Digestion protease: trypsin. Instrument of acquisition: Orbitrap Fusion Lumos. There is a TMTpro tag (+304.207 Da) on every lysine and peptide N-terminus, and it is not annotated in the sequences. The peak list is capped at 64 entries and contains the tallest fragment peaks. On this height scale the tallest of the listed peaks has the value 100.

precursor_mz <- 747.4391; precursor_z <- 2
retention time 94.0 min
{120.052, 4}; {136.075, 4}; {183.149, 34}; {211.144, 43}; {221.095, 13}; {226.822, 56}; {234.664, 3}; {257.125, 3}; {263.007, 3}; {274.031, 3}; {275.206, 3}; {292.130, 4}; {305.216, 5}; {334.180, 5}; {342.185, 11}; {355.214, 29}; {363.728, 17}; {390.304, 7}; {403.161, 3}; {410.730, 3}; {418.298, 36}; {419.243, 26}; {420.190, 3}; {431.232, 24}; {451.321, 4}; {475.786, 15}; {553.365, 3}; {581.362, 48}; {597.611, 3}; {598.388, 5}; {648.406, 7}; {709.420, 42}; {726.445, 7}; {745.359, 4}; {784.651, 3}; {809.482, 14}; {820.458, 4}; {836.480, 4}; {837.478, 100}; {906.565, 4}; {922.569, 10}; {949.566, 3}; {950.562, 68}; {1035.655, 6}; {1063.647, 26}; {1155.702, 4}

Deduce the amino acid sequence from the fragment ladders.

The neutral mass is 1492.864 Da for the 2+ precursor at m/z 747.4391.

y series, reading in from the C-terminus, initial value water plus a proton (19.018):
y2 221.095: +202.077 = a mass that would fit A + M, or C + V, or D + S, or T + T
y3 334.180: +113.085 = L/I
y4 431.232: +97.052 = P
Whole peptide (MH+) minus the last y ion: 1062.64 = a gap of unknown composition

For the b series, read from the N-terminus and start from a proton (1.007):
b1 418.298: +417.291 = L/I with the terminal +304.21
b2 581.362: +163.064 = Y
b3 709.420: +128.058 = Q
b4 837.478: +128.058 = Q
b5 950.562: +113.084 = L/I
b6 1063.647: +113.085 = L/I

That gives LYQQLLPL[202.077]; these steps do not settle the rest. Read L as L or I.

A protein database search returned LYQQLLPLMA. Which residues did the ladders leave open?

Gap 202.077 -> MA (202.078)
Total: 1492.865 Da calculated, 1492.864 Da from the precursor.

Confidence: 99%
Annotated peaks:
- immonium Y, 136.075
- int LP-CO, 183.149
- int LP, 211.144
- y2, 221.095
- int QQ, 257.125
- int YQ, 292.130
- whole tag, 305.216
- y3, 334.180
- int PLM, 342.185
- a1, 390.304
- b1, 418.298
- int YQQ, 420.190
- y4, 431.232
- a2, 553.365
- b2, 581.362
- b3, 709.420
- a4, 809.482
- b4-NH3, 820.458
- b4, 837.478
- a5, 922.569
- b5, 950.562
- a6, 1035.655
- b6, 1063.647